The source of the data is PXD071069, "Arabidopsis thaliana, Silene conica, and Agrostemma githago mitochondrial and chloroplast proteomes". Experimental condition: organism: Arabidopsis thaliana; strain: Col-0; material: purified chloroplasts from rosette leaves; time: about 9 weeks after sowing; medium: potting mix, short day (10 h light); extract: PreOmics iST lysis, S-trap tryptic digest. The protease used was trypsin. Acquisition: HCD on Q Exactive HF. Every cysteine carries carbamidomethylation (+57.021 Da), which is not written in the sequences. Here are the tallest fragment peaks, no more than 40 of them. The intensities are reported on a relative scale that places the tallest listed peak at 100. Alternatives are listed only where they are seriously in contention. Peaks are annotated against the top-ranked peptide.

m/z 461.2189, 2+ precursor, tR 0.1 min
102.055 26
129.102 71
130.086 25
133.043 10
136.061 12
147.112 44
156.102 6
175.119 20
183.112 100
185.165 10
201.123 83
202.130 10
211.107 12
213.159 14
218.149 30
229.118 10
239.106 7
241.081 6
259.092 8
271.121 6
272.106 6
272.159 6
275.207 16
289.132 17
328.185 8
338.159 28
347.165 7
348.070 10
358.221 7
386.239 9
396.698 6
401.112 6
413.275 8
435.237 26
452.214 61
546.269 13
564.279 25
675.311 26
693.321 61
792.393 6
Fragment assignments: 147.11: y1+; 275.21: y2+; 435.24: y3+; 564.28: y4+; 693.32: y5+; 347.17: y5++; 792.39: y6+; 396.70: y6++; 229.12: b2+; 129.10: y1-H2O+; 130.09: y1-NH3+; 546.27: y4-H2O+; 675.31: y5-H2O+; 338.16: y5-H2O++; 211.11: b2-H2O+; 102.06: a1+; 201.12: a2+; 452.21: precursor-H2O++; 241.08: internal-EE-H2O; 259.09: internal-EE; 289.13: internal-CK; 133.04: immonium C(cam)
Proposed sequence: EVEECKK - 0.99
Modified residues: only the fixed ones
Elemental formula: C37H64N10O15S
Calculated monoisotopic mass: 920.4273 Da
Explained intensity: 68%
Bond coverage: 6 of 6